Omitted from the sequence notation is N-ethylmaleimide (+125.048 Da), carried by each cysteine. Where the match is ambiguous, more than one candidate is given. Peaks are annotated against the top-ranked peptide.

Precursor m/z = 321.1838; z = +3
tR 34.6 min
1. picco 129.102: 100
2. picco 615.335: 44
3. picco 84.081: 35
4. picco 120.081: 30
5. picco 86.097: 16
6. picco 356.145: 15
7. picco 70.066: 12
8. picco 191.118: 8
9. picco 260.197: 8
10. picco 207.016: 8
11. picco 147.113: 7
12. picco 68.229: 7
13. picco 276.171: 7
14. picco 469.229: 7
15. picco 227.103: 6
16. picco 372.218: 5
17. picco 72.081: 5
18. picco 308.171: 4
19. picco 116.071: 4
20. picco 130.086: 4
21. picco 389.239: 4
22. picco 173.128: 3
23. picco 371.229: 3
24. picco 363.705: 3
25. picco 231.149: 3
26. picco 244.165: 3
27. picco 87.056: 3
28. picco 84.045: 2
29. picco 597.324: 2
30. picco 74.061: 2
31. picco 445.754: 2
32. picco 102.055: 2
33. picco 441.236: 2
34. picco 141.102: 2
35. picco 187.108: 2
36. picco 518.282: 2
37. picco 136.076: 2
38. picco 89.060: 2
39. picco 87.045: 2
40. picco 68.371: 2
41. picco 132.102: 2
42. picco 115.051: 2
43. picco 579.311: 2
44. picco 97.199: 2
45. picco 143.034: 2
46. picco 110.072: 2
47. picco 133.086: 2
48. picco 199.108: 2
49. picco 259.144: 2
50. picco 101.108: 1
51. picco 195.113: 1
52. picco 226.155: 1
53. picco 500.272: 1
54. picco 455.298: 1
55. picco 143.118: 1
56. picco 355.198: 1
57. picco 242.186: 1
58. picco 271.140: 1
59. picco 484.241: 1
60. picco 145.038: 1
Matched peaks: y1 +K = 147.113; y1++ = 74.061; y2 +L = 260.197; y3 +E = 389.239; y4 +E = 518.282; y5 +P = 615.335; y5++ = 308.171; y6++ +K = 372.218; y7++ +F = 445.754; y1-H2O = 129.102; y1-NH3 = 130.086; y2-H2O = 242.186; y3-H2O = 371.229; y4-H2O = 500.272; y5-H2O = 597.324; y6-NH3++ = 363.705; a2 = 191.118; internal-KPE = 355.198; internal-PEE = 356.145; internal-PEEL = 469.229; internal-KPEE = 484.241; imm(P) = 70.066; imm(E-H2O) = 84.045; imm(K-NH3) = 84.081; imm(L/I) = 86.097; imm(K) = 101.108; imm(E) = 102.055; imm(F) = 120.081
Putative peptide: AFKPEELK
Est. probability: 99%
Other candidates: nothing close
Share of listed intensity explained: 79% | Bonds covered: 7 of 7 | Protein match: Stress-induced protein 1 (sip-1, Q20363) | Location: 61-68 | Measured neutral mass: 960.530 Da | Residues whose order the peaks leave open: none

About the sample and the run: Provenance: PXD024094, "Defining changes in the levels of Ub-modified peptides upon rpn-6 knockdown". The sample under study is from Caenorhabditis elegans. Experimental condition: material: whole worms; genotype: wild type; time: day 5 of adulthood; extract: diGly (K-ε-GG) peptide enrichment; treatment: rpn-6 RNAi. The sample was digested using trypsin. Fragment spectra were generated by HCD and measured on Q Exactive HF.